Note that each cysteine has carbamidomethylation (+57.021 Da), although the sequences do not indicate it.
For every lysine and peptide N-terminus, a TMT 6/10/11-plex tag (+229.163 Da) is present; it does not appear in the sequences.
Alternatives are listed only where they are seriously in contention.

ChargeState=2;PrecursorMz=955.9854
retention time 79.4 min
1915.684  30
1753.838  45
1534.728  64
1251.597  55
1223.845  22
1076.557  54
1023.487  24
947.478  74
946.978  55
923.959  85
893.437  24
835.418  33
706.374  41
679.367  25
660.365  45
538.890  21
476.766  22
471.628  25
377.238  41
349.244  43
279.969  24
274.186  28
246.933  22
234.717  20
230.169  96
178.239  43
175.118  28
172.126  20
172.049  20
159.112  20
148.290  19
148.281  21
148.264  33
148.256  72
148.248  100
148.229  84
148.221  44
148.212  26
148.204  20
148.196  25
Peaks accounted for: 175.118 (y1), 274.186 (y2), 660.365 (y6), 1076.557 (y10), 1534.728 (y14), 377.238 (b1), 706.374 (b4), 835.418 (b5), 1023.487 (b7), 1251.597 (b9), 349.244 (a1), 946.978 (prec-H2O 2+), 947.478 (prec-NH3 2+), 230.169 (tag ion)
Top candidate: FSNQETSVEIGESVR (99%)
Chemical formula: C78[13C]4H132N21[15N]O30; Precursor mass error: -1.1 ppm; Matched intensity: 43%; Bonds covered: 7 of 14; Protein match: ribose-phosphate diphosphokinase (PRPS2, A0ABI7VWH9); Position in protein: 35-49; Taxon: Felis catus; Observed mass: 1909.956 Da; Order taken from the database: S2-Q4, T6-S7, V8-E9, I10-S13

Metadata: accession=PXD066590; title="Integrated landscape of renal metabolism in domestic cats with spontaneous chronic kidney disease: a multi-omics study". The sample material stems from Felis catus. Cleaved with trypsin. The spectra were recorded on Orbitrap Fusion Lumos.